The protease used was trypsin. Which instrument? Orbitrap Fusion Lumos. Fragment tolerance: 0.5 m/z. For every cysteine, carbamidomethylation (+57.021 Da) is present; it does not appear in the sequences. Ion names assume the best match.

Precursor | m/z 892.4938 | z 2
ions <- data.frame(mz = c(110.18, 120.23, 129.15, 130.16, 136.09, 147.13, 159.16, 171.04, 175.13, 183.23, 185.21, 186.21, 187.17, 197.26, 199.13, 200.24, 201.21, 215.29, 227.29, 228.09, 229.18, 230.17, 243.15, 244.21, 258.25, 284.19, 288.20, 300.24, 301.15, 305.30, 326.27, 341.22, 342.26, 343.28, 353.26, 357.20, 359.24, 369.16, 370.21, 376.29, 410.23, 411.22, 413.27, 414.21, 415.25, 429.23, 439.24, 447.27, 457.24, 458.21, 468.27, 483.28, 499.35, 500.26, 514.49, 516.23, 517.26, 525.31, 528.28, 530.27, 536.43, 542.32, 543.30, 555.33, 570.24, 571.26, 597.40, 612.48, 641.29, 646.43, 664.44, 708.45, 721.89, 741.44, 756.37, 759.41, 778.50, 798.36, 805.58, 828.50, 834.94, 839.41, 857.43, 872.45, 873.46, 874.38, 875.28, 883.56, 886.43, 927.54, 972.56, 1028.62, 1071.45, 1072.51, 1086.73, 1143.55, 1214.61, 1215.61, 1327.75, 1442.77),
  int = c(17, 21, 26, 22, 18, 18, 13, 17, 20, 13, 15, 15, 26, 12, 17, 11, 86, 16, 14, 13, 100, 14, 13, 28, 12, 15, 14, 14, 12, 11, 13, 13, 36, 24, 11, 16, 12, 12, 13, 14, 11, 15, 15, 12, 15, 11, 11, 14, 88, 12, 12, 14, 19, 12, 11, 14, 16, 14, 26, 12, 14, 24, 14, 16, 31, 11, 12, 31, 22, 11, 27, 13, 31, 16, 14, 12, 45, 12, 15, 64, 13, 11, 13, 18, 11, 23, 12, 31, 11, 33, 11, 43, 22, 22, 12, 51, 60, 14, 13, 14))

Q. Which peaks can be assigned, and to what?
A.
m/z 129.15: y1-18
m/z 147.13: y1
m/z 201.21: a2
m/z 229.18: b2
m/z 342.26: b3
m/z 343.28: y3
m/z 429.23: a4
m/z 439.24: b4-18
m/z 457.24: b4
m/z 458.21: b4 13C
m/z 499.35: y4
m/z 542.32: a5
m/z 570.24: b5
m/z 571.26: b5 13C
m/z 612.48: y5
m/z 641.29: b6
m/z 664.44: y12(2+)
m/z 721.89: y13(2+)
m/z 741.44: y6
m/z 756.37: b7
m/z 778.50: y14(2+)
m/z 828.50: y7
m/z 839.41: b8-18
m/z 857.43: b8
m/z 883.56: precursor-18(2+)
m/z 927.54: y8
m/z 1028.62: y9
m/z 1143.55: y10
m/z 1214.61: y11
m/z 1215.61: y11 13C
m/z 1327.75: y12
m/z 1442.77: y13

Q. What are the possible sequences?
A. DILDLADTVSELRPVK (0.99)

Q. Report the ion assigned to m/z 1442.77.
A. m/z 1442.77 represents y13, namely the last 13 residues (DLADTVSELRPVK), charge 1+.